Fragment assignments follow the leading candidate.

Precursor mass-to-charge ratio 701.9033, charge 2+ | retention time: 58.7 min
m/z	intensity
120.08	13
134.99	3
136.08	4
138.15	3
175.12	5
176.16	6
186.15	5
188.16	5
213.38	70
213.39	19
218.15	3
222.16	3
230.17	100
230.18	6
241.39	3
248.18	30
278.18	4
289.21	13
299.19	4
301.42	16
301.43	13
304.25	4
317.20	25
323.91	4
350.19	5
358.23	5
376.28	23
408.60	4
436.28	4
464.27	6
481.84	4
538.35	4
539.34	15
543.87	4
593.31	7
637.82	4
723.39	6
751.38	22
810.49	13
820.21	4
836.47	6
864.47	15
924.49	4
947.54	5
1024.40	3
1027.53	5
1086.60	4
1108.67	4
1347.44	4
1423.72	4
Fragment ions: 376.28 (y1) | 539.34 (y2) | 810.49 (y5) | 1086.60 (y7) | 317.20 (b1) | 464.27 (b2) | 593.31 (b3) | 751.38 (b5) | 864.47 (b6) | 1027.53 (b7) | 289.21 (a1) | 436.28 (a2) | 723.39 (a5) | 836.47 (a6) | 120.08 (Imm-F) | 136.08 (Imm-Y) | 230.17 (tag ion)
ID: (+229.16)-SFEGTLYK(+229.16)
Probability: 99%
PTMs: a TMT 6/10/11-plex tag on the N-terminus and a TMT 6/10/11-plex tag on K8
Calculated mass: 1401.7910 Da
Explained intensity: 51%
Bonds covered: 6 of 7
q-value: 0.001
Protein: Myotubularin-related protein 13 (Sbf2, E9PXF8)
Observed mass: 1401.792 Da
Order taken from the database: G4-T5

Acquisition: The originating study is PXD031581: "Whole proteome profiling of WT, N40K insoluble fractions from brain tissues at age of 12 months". The sample was taken from Mus musculus. Insoluble proteome of hippocampus from 12-month-old wild-type and N40K transgenic mice (splicing-related Alzheimer's disease model) was profiled to find protein changes in insoluble fractions. Samples were TMT-multiplexed and fractionated by basic pH reverse-phase chromatography before LC-MS/MS. The sample: run type: fraction series; material: hippocampus; time: 12 months of age; extract: RIPA-insoluble fraction (8 M urea, 2% SDS); tmt mix: wild type and N40K transgenic; fraction: 15. The protease used was trypsin. How were the spectra acquired? On Q Exactive HF, using HCD.